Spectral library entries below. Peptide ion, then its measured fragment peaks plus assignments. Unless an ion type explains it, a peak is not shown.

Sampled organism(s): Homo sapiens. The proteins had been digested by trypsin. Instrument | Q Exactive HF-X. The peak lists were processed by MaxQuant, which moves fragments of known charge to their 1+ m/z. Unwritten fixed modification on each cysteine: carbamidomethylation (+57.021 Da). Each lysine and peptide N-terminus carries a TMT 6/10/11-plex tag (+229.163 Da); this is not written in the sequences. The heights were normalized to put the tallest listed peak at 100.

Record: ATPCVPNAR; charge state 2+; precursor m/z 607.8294
<pre>
158.0928 6 y1-NH3,
175.1194 33 y1,
230.1709 100 cleaved tag,
273.2132 16 a1,
301.2081 28 b1,
402.2560 17 b2,
440.2265 13 y4-NH3,
457.2529 8 y4,
659.3392 10 b4,
730.4126 5 a5,
758.4140 4 b5,
813.4060 11 y7,
1214.6553 32 p
</pre>
Confidence: very high, 98%

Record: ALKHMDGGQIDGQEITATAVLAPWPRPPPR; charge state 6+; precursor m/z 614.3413
<pre>
101.0711 12 immonium Q,
102.0551 11 immonium E,
110.0715 9 immonium H,
145.0975 8 internal-TA-CO,
173.0925 11 internal-TA,
175.1194 16 y1,
186.0878 7 internal-GQ,
197.1289 7 internal-IT-H2O,
215.1397 4 internal-IT,
230.1708 25 cleaved tag,
254.1616 4 y2-H2O,
256.1449 5 internal-PW-CO,
272.1610 5 internal-TAV,
272.1722 7 y2,
284.1395 8 internal-PW,
466.2791 5 y4,
702.4063 11 y6-NH3,
719.4318 5 y6,
771.5507 12 b3,
880.6160 6 a4,
908.6102 23 b4,
985.5386 8 y8-NH3,
1002.5653 27 y8,
1039.6509 10 b5,
1056.5770 7 y9-NH3,
1073.6022 20 y9,
1154.6781 39 b6,
1186.6875 28 y10,
1211.6997 11 b7,
1240.7251 4 a8,
1268.7216 36 b8,
1285.7513 62 y11,
1356.7935 19 y12,
1368.7844 37 a9,
1378.7650 5 b9-H2O,
1396.7806 100 b9,
1457.8419 23 y13,
1481.8699 8 a10,
1509.8647 22 b10,
1528.8794 16 y14,
1607.8679 7 b11-NH3,
1611.9163 7 y15-H2O,
1624.8912 47 b11,
1629.9270 22 y15,
1681.9142 27 b12,
1809.9727 16 b13,
1939.0157 13 b14
</pre>
Confidence: very high, 99%

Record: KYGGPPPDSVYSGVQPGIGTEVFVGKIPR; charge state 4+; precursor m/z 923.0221
<pre>
101.0710 11 immonium Q,
120.0809 7 immonium F,
136.0759 19 immonium Y,
155.0817 13 internal-GP,
175.1192 5 y1,
230.1706 24 cleaved tag,
244.1296 5 internal-SGV,
272.1722 13 y2,
407.1931 7 internal-PPPD,
559.4341 8 a1,
587.4290 10 b1,
722.4974 6 a2,
750.4924 5 b2,
799.5367 12 y5,
807.5142 9 b3,
836.5407 11 a4,
864.5356 69 b4,
898.6049 7 y6,
933.5937 11 a5,
961.5885 41 b5,
1030.6466 11 a6,
1045.6733 14 y7,
1058.6411 5 b6,
1144.7423 13 y8,
1270.7217 87 b8,
1273.7892 6 y9,
1329.7590 9 a9,
1339.7438 22 b9-H2O,
1357.7540 67 b9,
1374.8334 7 y10,
1428.8285 21 a10,
1431.8535 29 y11,
1438.8120 17 b10-H2O,
1456.8225 52 b10,
1544.9391 4 y12,
1591.8911 6 a11,
1601.9617 13 y13,
1619.8867 22 b11,
1681.0034 6 y14-H2O,
1688.9075 7 b12-H2O,
1699.0132 100 y14,
1706.9185 11 b12,
1745.9302 14 b13-H2O,
1763.9397 25 b13,
1809.0625 5 y15-H2O,
1810.0500 24 y15-NH3,
1827.0684 6 y15,
1835.0143 4 a14,
1863.0096 11 b14,
1983.1631 4 y17,
1991.0674 8 b15,
2070.1936 7 y18,
2233.2578 5 y19,
2728.4915 5 y24,
3689.0620 7 p
</pre>
Confidence: very high, 99%